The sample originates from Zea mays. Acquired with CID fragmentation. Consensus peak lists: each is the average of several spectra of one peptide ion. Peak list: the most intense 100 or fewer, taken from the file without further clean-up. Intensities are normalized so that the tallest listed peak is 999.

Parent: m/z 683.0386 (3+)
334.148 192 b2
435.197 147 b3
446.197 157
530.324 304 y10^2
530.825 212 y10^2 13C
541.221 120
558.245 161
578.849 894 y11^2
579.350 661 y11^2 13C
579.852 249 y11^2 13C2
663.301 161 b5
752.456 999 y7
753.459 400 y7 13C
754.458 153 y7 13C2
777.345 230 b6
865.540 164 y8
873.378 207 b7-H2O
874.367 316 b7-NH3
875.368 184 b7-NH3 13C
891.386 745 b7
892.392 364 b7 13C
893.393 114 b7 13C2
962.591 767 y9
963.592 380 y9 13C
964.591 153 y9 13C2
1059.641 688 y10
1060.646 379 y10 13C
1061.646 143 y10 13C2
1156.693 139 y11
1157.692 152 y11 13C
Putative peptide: FWTIDNNPPPLPLNPAIK
Match confidence: firm
Mods: none | Molecular formula: C98H147N23O25 | Calculated monoisotopic mass: 2046.0938 Da | Stretches of unproven order: F1-W2, I4-D5, P12-K18